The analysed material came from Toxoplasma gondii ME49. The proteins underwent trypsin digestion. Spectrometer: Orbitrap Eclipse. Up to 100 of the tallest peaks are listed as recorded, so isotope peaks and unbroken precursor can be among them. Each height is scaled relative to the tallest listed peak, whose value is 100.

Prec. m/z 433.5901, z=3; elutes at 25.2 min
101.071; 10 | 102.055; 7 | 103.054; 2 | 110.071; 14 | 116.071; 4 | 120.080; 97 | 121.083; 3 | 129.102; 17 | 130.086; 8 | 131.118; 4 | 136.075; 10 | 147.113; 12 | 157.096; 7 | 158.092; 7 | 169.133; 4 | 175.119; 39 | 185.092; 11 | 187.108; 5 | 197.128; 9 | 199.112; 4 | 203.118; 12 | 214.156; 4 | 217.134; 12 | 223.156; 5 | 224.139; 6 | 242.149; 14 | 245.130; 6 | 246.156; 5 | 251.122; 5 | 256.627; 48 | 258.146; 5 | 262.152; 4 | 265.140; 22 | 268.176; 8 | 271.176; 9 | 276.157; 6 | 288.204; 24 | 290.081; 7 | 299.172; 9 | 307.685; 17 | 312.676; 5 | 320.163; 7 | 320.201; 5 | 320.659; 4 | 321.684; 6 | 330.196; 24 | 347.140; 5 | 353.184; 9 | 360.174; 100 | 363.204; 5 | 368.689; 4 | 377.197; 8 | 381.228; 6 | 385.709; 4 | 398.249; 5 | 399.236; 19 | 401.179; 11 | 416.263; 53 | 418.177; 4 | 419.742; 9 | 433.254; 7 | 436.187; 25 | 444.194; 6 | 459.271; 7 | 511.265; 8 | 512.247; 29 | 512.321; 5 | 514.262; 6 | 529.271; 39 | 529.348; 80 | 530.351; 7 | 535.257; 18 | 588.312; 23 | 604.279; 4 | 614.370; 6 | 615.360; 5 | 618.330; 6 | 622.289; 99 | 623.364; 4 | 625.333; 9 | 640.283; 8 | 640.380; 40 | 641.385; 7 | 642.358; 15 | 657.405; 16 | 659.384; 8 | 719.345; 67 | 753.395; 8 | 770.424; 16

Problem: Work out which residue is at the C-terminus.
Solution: Arginine, R.

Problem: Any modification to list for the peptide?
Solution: Modifications to report: none.

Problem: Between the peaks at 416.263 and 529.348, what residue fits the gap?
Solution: A difference of 113.085 is observed; it matches leucine or isoleucine (L/I), residue mass 113.084.

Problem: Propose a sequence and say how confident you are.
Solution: KREDLQLQIR 0.99

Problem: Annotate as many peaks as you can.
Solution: 101.071 Imm-Q, 102.055 Imm-E, 158.092 y1-NH3, 175.119 y1, 199.112 b3-NH3++, 256.627 b4-NH3++, 265.140 b4++, 268.176 b2-NH3, 271.176 y2-NH3, 288.204 y2, 312.676 b5-H2O++, 321.684 b5++, 377.197 b6-NH3++, 385.709 b6++, 398.249 y3-H2O, 399.236 y3-NH3, 401.179 int RED, 416.263 y3, 511.265 b4-H2O, 512.247 b4-NH3, 512.321 y4-NH3, 514.262 int REDL, 529.271 b4, 529.348 y4, 530.351 y4 iso1, 625.333 b5-NH3, 640.380 y5-NH3, 641.385 y5-NH3 iso1, 642.358 b5, 657.405 y5, 753.395 b6-NH3, 770.424 b6

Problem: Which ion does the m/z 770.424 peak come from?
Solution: For m/z 770.424, the assignment is b6: the first 6 residues (KREDLQ), charge 1+.

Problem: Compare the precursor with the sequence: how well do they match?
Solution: +1.4 ppm, based on a calculated m/z of 433.5895.